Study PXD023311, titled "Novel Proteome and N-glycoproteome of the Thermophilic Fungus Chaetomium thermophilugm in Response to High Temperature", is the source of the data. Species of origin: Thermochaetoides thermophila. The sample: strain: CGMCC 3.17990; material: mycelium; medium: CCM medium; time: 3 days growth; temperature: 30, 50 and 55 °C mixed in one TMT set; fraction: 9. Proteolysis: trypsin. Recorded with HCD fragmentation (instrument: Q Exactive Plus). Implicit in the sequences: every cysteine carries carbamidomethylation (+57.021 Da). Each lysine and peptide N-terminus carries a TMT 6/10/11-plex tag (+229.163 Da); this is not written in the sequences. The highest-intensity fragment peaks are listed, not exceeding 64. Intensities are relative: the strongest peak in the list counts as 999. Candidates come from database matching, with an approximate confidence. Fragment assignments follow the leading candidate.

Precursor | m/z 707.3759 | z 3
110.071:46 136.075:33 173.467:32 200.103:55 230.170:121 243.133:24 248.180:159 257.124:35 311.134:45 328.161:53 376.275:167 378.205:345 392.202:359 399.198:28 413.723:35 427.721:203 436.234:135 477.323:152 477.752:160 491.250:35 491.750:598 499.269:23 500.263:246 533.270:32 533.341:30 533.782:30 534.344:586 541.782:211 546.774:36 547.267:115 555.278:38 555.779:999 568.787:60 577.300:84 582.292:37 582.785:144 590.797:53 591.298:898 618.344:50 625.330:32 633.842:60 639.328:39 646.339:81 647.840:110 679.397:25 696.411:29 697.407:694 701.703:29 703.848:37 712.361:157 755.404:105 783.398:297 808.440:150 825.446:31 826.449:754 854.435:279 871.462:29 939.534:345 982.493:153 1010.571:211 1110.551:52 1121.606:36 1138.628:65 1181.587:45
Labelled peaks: y1 = 376.275; y2 = 477.323; y3 = 534.344; y4 = 697.407; y5 = 826.449; y6 = 939.534; y7 = 1010.571; y8 = 1138.628; y9^2 = 633.842; b3 = 499.269; b4 = 646.339; b5 = 783.398; b5^2 = 392.202; b6 = 854.435; b6^2 = 427.721; b7 = 982.493; b7^2 = 491.750; b8 = 1110.551; b8^2 = 555.779; b9 = 1181.587; b9^2 = 591.298; b10^2 = 647.840; b11^2 = 712.361; y4-18 = 679.397; y5-18 = 808.440; y8-17 = 1121.606; y9-17^2 = 625.330; b8-18^2 = 546.774; b8-17^2 = 547.267; b9-18^2 = 582.292; b9-17^2 = 582.785; b10-17^2 = 639.328; b11-17^2 = 703.848; a4 = 618.344; a5 = 755.404; precursor-17^3 = 701.703; int(AQ) = 200.103; int(IE) = 243.133; int(QQ) = 257.124; int(AQQ) = 328.161; int(AQQA) = 399.198; imm H = 110.071; imm Y = 136.075; tag ion = 230.170
Proposed peptides: {"Q(-nh3)GTFHAQQAIEYGTK": 0.70, "another sequence or form": 0.30}
Observed mass: 2119.106 Da